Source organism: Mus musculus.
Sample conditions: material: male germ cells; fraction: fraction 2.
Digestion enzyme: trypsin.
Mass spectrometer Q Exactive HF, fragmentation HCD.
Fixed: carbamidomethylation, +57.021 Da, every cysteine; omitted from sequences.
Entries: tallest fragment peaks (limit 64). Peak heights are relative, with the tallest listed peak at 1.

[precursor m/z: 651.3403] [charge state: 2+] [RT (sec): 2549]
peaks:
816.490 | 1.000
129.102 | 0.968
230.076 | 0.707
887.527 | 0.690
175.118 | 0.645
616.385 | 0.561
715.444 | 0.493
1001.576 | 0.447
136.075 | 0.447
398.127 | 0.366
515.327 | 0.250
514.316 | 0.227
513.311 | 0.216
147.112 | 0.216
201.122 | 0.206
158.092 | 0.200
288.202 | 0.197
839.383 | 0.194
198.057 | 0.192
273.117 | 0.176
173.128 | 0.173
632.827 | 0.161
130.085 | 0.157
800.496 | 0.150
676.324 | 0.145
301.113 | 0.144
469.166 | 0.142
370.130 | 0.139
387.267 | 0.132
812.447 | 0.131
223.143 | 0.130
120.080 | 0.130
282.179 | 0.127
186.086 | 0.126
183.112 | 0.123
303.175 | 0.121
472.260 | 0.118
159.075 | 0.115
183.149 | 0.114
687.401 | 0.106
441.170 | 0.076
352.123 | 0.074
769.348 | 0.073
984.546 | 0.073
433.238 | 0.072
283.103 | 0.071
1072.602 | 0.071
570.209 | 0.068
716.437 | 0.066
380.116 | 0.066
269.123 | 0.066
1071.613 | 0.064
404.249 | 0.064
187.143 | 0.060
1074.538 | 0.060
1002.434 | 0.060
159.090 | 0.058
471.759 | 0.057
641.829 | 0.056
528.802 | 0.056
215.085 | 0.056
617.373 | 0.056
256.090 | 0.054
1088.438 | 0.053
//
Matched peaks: 175.118 y1 +R | 288.202 y2 +L | 387.267 y3 +V | 515.327 y4 +Q | 715.444 y6 +VT | 816.490 y7 +T | 887.527 y8 +A | 1001.576 y9 +N | 1072.602 y10 +A | 230.076 b3 +GGN(+0.98) | 301.113 b4 +A | 158.092 y1-NH3 | 984.546 y9-NH3 | 283.103 b4-H2O | 398.127 b5-NH3 | 469.166 b6-NH3 | 570.209 b7-NH3 | 769.348 b9-H2O | 273.117 a4 | 173.128 int TV-CO | 183.112 int TV-H2O | 186.086 int AN | 201.122 int TV
Ranked matches:
* GGN(+0.98)ANATVTQVLR (strong, 95%)
Protein match: Ribosome production factor 2 homolog (Rpf2, Q9JJ80); Position in protein: 38-50; Precursor neutral mass: 1300.666 Da; Residues the ladder does not order: G1-N3, V8-T9